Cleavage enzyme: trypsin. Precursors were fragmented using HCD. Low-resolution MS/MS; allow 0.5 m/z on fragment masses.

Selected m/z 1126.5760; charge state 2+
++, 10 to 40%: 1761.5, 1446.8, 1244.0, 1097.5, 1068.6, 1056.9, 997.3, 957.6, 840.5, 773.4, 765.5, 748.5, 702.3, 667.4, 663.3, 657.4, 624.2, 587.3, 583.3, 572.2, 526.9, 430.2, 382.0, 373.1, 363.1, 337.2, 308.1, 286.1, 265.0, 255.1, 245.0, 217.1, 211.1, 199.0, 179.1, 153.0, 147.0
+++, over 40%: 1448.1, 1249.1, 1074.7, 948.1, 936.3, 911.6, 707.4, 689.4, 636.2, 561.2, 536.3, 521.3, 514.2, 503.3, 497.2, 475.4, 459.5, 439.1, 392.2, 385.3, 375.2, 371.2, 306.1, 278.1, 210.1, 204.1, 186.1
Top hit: [Carbamidomethyl]-TFSQWVFGPAYFVEYLIK
Confidence: medium
Measured neutral mass: 2251.137 Da
Peak labels:
147.0 y1
278.1 a2
306.1 b2
375.2 b3-H2O
503.3 b4-H2O
521.3 b4
536.3 y4
689.4 b5-H2O
707.4 b5
773.4 y13(2+)
911.6 y7
1074.7 y8
1446.8 y12